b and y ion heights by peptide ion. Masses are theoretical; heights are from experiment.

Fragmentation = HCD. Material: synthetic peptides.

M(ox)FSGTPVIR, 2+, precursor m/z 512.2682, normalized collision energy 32
175.119 11% "y1"
242.666 7% "y4++"
288.203 4% "y2"
295.111 30% "b2"
382.143 7% "b3"
387.271 2% "y3"
484.324 38% "y4"
585.372 6% "y5"
642.393 43% "y6"
729.425 100% "y7"
876.494 20% "y8"

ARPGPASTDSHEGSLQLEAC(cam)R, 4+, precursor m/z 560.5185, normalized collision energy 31
175.119 23% "y1"
203.597 1% "y3++"
228.146 10% "b2"
240.140 6% "b5++"
268.118 1% "y4++"
275.658 9% "b6++"
319.174 5% "b7++"
324.660 6% "y5++"
335.150 13% "y2"
369.698 1% "b8++"
382.220 9% "b4"
406.187 67% "y3"
531.253 2% "b16+++"
535.229 100% "y4"
539.257 12% "b11++"
550.310 10% "b6"
603.779 22% "b12++"
632.289 29% "b13++"
637.342 5% "b7"
648.313 95% "y5"
650.309 8% "y11++"
671.309 5% "y19+++"
675.805 88% "b14++"
693.825 2% "y12++"
723.343 49% "y20+++"
732.347 35% "b15++"
751.339 1% "y13++"
776.372 9% "y6"
796.377 57% "b16++"
845.378 2% "y15++"
852.919 5% "b17++"
853.416 14% "b9"
917.440 1% "b18++"
940.448 4% "b10"
1077.507 5% "b11"

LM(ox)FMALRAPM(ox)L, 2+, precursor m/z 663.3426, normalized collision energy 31
261.127 75% "b2"
376.190 23% "y3"
408.195 34% "b3"
447.227 7% "y4"
475.751 6% "b8++"
597.795 6% "b10++"
603.328 19% "y5"
606.801 9% "y10++"
716.412 19% "y6"
787.449 39% "y7"
879.458 8% "b7"
918.490 39% "y8"
950.495 11% "b8"
1065.558 100% "y9"

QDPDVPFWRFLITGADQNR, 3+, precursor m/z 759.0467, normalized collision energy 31
175.119 3% "y1"
244.093 18% "b2"
381.180 1% "y7++"
417.220 13% "y3"
532.247 2% "y4"
555.241 3% "b5"
603.284 2% "y5"
645.849 2% "y11++"
660.306 9% "y6"
738.889 3% "y12++"
761.354 15% "y7"
812.423 5% "y13++"
860.950 100% "y14++"
874.438 6% "y8"
910.484 31% "y15++"
967.997 5% "y16++"
987.522 2% "y9"
1016.524 49% "y17++"
1074.037 2% "y18++"
1134.590 2% "y10"

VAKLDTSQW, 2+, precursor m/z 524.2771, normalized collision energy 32
171.113 23% "b2"
205.097 100% "y1"
299.208 9% "b3"
333.156 10% "y2"
412.292 21% "b4"
422.232 4% "b8++"
527.319 19% "b5"
628.366 16% "b6"
715.398 19% "b7"
843.457 31% "b8"
877.441 26% "y7"
948.479 19% "y8"

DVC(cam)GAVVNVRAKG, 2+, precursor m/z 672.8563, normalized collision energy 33
204.134 18% "y2"
215.103 33% "b2"
275.171 5% "y3"
372.230 2% "y7++"
375.133 23% "b3"
421.764 2% "y8++"
431.272 19% "y4"
432.155 20% "b4"
485.793 6% "y10++"
503.192 36% "b5"
530.341 12% "y5"
565.809 72% "y11++"
602.260 12% "b6"
615.343 5% "y12++"
644.384 59% "y6"
701.329 4% "b7"
743.452 100% "y7"
842.521 68% "y8"
913.558 27% "y9"
970.579 75% "y10"
1130.610 31% "y11"
1141.578 2% "b11"

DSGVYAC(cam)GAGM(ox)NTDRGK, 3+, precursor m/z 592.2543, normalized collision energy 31
203.066 12% "b2"
260.088 21% "b3"
359.156 15% "b4"
447.709 3% "y8++"
511.738 9% "y10++"
591.753 34% "y11++"
627.272 48% "y12++"
690.353 4% "y6"
708.803 100% "y13++"
758.338 7% "y14++"
786.848 26% "y15++"
837.388 2% "y7"
894.410 11% "y8"
965.447 3% "y9"
1022.468 10% "y10"
1182.499 6% "y11"

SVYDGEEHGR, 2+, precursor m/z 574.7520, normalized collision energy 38
175.119 11% "y1"
187.108 37% "b2"
232.140 16% "y2"
314.146 1% "y5++"
342.657 17% "y6++"
369.199 35% "y3"
400.170 14% "y7++"
481.702 16% "y8++"
498.242 26% "y4"
627.284 9% "y5"
684.306 100% "y6"
799.333 73% "y7"
962.396 92% "y8"

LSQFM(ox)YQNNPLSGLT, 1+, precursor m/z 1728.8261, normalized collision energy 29
587.340 62% "y6"
623.286 19% "b5"
701.383 14% "y7"
786.349 24% "b6"
914.408 44% "b7"
943.484 16% "y9"
1028.451 43% "b8"
1142.494 100% "b9"
1239.546 15% "b10"
1253.583 8% "y11"
1352.630 18% "b11"
1439.662 11% "b12"
1609.768 18% "b14"

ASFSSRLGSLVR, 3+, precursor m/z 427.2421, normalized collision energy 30
159.076 12% "b2"
175.119 12% "y1"
274.187 1% "y2"
444.275 17% "y8++"
474.303 2% "y4"
487.791 85% "y9++"
531.325 6% "y5"
561.325 100% "y10++"
604.841 57% "y11++"
644.409 5% "y6"